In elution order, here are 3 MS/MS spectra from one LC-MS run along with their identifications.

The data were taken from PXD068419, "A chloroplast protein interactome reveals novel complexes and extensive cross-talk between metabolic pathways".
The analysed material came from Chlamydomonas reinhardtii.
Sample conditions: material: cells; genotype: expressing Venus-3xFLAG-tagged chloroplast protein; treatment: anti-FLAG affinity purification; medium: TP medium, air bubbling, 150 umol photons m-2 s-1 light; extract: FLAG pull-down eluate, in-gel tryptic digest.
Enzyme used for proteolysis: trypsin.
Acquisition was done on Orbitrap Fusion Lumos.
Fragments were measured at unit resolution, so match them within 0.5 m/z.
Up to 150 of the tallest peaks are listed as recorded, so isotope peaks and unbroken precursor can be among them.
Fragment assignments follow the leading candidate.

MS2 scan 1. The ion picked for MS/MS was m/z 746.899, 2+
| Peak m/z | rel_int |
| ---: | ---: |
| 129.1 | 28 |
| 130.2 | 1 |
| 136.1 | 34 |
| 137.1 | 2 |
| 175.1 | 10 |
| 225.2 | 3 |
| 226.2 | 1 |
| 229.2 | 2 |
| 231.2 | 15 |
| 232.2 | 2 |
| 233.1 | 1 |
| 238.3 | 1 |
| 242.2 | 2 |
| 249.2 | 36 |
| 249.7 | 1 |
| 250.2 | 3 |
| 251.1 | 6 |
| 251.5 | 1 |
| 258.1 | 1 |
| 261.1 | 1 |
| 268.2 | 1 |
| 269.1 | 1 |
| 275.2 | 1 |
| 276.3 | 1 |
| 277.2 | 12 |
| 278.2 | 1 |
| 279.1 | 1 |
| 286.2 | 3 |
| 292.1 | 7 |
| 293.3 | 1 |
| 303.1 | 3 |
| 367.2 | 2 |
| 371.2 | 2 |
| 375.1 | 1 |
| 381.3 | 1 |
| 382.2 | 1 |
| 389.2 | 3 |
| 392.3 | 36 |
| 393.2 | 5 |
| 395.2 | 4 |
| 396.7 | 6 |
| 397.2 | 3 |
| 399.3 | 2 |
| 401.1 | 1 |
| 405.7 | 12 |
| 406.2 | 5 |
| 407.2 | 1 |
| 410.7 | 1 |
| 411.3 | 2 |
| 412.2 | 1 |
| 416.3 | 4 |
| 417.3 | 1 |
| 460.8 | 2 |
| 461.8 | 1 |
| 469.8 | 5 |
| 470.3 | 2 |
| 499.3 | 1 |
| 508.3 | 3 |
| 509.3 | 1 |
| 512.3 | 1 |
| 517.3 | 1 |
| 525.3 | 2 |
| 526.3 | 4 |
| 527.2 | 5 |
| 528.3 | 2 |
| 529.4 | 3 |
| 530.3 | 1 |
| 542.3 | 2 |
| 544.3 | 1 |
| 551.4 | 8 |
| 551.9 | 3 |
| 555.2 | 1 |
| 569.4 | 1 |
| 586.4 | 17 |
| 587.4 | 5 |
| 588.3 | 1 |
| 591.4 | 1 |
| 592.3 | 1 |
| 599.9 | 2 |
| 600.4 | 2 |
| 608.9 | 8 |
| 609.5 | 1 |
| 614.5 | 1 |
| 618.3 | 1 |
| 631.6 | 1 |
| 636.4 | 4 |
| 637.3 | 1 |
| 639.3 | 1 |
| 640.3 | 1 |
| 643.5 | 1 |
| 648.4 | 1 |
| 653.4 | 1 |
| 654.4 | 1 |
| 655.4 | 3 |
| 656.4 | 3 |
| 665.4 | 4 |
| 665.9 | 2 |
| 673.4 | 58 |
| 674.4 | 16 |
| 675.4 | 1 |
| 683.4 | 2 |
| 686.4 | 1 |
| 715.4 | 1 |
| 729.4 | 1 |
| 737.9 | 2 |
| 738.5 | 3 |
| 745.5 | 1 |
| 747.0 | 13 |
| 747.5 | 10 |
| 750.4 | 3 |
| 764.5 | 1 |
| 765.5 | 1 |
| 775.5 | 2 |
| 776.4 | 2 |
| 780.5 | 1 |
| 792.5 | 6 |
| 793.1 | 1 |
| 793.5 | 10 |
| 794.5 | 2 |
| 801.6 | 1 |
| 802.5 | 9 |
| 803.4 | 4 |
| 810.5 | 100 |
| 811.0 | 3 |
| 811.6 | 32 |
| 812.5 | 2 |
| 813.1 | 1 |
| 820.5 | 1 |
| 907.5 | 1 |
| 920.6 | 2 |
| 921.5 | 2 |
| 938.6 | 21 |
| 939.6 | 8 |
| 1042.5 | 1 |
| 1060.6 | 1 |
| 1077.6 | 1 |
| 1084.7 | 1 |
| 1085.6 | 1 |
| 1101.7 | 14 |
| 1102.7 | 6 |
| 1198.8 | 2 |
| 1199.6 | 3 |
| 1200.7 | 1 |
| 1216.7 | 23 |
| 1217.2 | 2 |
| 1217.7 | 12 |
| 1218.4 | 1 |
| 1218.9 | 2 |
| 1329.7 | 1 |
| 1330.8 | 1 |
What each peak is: 175.1 y1 +R; 303.1 y2 +Q; 416.3 y3 +L; 529.4 y4 +L; 586.4 y5 +G; 673.4 y6 +S; 810.5 y7 +H; 405.7 y7²⁺; 938.6 y8 +K; 1101.7 y9 +Y; 551.4 y9²⁺; 1216.7 y10 +D; 608.9 y10²⁺; 277.2 b2 +YI; 392.3 b3 +D; 286.2 y2-NH3; 399.3 y3-NH3; 793.5 y7-NH3; 1199.6 y10-NH3; 802.5 b6-H2O; 249.2 a2; 527.2 a4; 737.9 prec-H2O²⁺; 393.2 b3+i; 417.3 y3+i; 530.3 y4+i; 587.4 y5+i; 674.4 y6+i; 794.5 y7-NH3+i; 939.6 y8+i; 1102.7 y9+i; 1200.7 y10-NH3+i
Shortlist:
* YIDYKHSGLLQR - near certain
Formula: C68H105N19O19

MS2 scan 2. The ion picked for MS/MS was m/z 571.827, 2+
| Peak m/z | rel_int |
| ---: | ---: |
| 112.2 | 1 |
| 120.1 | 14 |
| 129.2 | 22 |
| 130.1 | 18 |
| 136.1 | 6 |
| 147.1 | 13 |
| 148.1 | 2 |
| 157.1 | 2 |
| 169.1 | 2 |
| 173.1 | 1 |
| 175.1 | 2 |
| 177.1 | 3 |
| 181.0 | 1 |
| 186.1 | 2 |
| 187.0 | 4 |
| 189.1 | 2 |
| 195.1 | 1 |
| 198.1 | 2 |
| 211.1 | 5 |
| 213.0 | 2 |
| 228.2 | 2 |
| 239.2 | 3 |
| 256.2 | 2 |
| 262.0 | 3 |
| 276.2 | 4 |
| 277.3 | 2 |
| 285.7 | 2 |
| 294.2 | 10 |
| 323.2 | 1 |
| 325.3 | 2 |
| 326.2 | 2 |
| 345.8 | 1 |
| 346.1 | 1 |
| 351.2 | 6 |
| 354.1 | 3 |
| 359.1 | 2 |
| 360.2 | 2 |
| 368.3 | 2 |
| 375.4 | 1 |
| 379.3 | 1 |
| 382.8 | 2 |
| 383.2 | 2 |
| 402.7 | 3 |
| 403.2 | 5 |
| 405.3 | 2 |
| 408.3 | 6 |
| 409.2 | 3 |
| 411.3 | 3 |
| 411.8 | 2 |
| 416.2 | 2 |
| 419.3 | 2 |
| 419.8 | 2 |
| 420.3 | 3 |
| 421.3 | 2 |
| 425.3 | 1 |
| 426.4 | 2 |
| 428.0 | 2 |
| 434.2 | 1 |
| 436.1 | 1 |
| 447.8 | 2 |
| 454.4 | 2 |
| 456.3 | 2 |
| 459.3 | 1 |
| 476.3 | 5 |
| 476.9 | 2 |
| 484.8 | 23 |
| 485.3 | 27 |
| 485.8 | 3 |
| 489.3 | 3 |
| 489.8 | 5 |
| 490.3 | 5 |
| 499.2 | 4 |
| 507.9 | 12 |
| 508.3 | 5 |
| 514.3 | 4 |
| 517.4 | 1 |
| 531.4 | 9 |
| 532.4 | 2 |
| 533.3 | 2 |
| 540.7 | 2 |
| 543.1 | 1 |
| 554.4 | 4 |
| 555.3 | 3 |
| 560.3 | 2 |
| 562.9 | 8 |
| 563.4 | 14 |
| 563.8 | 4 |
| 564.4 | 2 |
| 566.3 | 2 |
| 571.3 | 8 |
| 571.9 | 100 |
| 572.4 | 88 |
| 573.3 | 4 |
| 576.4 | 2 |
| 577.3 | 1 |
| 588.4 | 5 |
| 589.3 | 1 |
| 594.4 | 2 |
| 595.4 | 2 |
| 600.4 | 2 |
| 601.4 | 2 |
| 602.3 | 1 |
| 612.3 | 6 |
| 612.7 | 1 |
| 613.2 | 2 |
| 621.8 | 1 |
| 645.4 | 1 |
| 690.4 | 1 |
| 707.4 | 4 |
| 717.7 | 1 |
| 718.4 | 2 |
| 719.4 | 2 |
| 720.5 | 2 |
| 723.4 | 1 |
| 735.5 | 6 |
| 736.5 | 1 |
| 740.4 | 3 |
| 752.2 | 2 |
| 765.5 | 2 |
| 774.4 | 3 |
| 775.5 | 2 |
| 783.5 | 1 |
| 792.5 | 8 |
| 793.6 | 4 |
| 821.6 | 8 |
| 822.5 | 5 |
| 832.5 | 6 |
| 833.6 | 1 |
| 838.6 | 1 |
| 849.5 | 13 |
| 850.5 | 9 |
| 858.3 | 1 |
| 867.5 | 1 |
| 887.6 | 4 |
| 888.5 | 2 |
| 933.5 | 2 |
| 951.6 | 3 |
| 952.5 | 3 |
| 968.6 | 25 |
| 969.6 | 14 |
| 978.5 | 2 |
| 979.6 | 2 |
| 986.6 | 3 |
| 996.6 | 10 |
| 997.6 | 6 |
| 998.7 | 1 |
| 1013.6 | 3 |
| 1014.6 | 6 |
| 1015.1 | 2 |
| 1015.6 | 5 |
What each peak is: 147.1 y1 +K; 294.2 y2 +F; 351.2 y3 +G; 408.3 y4 +G; 555.3 y5 +F; 612.3 y6 +G; 740.4 y7 +K; 887.6 y8 +F; 986.6 y9 +V; 256.2 b2 +RV; 403.2 b3 +F; 531.4 b4 +K; 588.4 b5 +G; 735.5 b6 +F; 792.5 b7 +G; 849.5 b8 +G; 996.6 b9 +F; 276.2 y2-H2O; 723.4 y7-NH3; 239.2 b2-NH3; 514.3 b4-NH3; 718.4 b6-NH3; 774.4 b7-H2O; 832.5 b8-NH3; 978.5 b9-H2O; 979.6 b9-NH3; 129.2 a1; 228.2 a2; 375.4 a3; 968.6 a9 or y9-H2O; 562.9 prec-H2O²⁺; 120.1 immonium F; 532.4 b4+i; 589.3 b5+i; 736.5 b6+i; 793.6 b7+i; 833.6 b8-NH3+i; 850.5 b8+i; 888.5 y8+i; 997.6 b9+i
Shortlist:
* RVFKGFGGFK - near certain
Formula: C56H83N15O11

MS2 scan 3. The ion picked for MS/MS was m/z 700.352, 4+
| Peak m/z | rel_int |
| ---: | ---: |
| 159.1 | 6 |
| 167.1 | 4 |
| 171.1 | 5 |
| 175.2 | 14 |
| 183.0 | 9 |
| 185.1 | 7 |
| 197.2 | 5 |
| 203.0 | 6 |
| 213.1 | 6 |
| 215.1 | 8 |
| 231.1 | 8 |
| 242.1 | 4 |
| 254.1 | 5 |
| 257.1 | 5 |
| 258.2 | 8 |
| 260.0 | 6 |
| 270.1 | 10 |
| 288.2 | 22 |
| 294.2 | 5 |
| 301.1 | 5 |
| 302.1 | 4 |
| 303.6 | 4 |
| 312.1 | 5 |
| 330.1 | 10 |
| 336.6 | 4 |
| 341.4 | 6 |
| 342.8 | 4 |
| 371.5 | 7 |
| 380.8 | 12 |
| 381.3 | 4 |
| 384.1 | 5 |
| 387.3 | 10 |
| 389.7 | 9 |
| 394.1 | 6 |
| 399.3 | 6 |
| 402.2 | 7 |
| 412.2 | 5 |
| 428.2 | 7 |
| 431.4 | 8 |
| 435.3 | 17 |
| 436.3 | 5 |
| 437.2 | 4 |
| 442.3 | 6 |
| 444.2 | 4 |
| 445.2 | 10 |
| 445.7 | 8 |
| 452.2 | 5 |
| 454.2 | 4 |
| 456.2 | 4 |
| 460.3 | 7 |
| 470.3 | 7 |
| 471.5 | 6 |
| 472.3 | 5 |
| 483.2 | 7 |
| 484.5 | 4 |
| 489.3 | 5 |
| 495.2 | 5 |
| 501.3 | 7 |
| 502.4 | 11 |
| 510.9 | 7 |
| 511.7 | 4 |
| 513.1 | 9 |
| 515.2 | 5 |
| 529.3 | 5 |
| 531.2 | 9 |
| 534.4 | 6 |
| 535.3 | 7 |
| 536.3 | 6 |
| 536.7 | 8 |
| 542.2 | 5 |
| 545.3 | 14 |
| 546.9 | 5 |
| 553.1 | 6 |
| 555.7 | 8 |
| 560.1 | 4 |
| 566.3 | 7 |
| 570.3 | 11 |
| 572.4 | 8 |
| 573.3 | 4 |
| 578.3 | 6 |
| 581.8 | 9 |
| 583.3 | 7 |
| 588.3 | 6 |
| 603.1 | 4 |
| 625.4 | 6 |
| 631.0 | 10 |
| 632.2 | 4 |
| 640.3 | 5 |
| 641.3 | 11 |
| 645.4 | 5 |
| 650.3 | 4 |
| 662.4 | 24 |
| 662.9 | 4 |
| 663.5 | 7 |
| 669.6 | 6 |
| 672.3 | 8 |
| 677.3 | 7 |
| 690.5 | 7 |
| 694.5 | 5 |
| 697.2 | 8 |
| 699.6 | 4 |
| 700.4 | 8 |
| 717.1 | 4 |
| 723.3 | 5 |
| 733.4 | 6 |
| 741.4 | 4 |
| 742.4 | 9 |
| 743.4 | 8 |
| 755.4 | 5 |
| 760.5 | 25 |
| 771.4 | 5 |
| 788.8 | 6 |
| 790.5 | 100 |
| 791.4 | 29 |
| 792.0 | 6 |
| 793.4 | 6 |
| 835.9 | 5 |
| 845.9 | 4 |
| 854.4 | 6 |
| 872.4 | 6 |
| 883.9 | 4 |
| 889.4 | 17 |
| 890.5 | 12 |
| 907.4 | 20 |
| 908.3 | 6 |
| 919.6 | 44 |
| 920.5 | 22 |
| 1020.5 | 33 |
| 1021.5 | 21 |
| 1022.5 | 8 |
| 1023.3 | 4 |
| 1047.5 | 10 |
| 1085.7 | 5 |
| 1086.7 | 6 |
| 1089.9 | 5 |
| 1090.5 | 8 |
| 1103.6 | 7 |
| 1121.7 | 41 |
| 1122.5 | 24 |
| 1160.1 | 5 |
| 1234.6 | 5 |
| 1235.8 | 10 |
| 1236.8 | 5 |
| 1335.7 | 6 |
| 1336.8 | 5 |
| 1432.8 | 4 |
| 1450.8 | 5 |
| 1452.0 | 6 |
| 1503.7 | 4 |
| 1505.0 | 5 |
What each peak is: 175.2 y1 +R; 288.2 y2 +L; 435.3 y3 +F; 534.4 y4 +V; 662.4 y5 +Q; 733.4 y6 +A; 790.5 y7 +G; 919.6 y8 +E; 1121.7 y10 +TT; 1234.6 y11 +L; 1335.7 y12 +T; 1450.8 y13 +D; 677.3 b7; 389.7 b8²⁺ +T; 907.4 b9 +E; 645.4 y5-NH3; 1103.6 y10-H2O; 301.1 b3-H2O; 402.2 b4-H2O; 501.3 b5-H2O; 889.4 b9-H2O; 1020.5 b10 or y9; 436.3 y3+i; 791.4 y7+i; 890.5 b9-H2O+i; 908.3 b9+i; 920.5 y8+i; 1122.5 y10+i; 1336.8 y12+i
Shortlist:
* C(cam)GTTVSATEISAVADTLTTEGAQVFLR - near certain
Formula: C118H196N32O44S